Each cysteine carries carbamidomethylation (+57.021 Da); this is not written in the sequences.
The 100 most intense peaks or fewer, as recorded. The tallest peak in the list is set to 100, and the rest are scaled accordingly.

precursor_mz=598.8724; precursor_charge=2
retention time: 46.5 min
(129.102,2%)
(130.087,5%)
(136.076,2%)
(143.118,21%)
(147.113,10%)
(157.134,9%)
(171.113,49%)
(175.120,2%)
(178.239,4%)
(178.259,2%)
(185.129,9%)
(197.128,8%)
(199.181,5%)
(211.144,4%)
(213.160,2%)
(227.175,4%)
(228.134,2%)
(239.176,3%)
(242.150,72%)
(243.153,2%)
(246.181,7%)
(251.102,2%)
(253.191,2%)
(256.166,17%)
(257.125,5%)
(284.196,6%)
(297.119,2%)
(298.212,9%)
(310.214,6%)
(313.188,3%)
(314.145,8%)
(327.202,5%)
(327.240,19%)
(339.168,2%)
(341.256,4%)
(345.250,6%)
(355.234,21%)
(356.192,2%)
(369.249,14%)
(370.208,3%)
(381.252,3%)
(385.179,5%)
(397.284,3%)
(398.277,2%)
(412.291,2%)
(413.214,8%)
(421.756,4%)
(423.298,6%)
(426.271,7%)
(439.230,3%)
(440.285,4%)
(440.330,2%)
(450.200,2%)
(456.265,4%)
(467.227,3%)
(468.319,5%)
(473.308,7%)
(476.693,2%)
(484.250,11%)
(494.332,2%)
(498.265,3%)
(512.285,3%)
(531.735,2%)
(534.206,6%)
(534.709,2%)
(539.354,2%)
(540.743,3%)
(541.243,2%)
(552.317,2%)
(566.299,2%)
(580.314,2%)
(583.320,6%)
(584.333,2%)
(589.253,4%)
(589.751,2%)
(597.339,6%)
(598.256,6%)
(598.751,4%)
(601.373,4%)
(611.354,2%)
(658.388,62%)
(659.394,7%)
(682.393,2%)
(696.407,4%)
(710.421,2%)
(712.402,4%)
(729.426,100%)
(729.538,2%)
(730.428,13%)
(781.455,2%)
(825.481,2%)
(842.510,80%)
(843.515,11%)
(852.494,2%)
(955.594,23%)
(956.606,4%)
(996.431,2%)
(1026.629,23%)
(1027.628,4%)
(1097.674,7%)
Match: VAALLAGQQVVK, probability 99%
Modifications: none; Elemental formula: C54H97N15O15; Explained intensity: 78%; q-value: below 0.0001; Measured neutral mass: 1195.730 Da
Assignments: 729.426 [y7] | 842.510 [y8] | 242.150 [b3] | 658.388 [y6] | 171.113 [b2] | 955.594 [y9] | 1026.629 [y10] | 355.234 [b4] | 143.118 [a2] | 327.240 [y3-H2O] | 256.166 [AAL internal] | 369.249 [AALL internal] | 730.428 [y7 iso1] | 843.515 [y8 iso1] | 147.113 [y1] | 185.129 [AL internal] | 157.134 [AL-CO internal] | 298.212 [ALL internal] | 413.214 [GQQV internal] | 314.145 [GQQ internal] | 473.308 [y4] | 659.394 [y6 iso1] | 246.181 [y2] | 1097.674 [y11] | 345.250 [y3] | 327.202 [QVV internal] | 199.181 [LL-CO internal] | 468.319 [b5] | 130.087 [y1-NH3] | 257.125 [QQ internal] | 227.175 [LL internal] | 601.373 [y5] | 1027.628 [y10 iso1] | 956.606 [y9 iso1] | 712.402 [y7-NH3] | 421.756 [y8++] | 370.208 [LAGQ internal] | 243.153 [b3 iso1] | 129.102 [y1-H2O] | 539.354 [b6] | 852.494 [b9] | 356.192 [QQV internal] | 228.134 [QV internal] | 825.481 [y8-NH3]

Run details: The origin of the sample is Moorella thermoacetica ATCC 39073. Conditions of this sample: strain: ATCC 39073. Protease for the digest: trypsin. MS2 spectra: HCD, acquired on Orbitrap Fusion Lumos.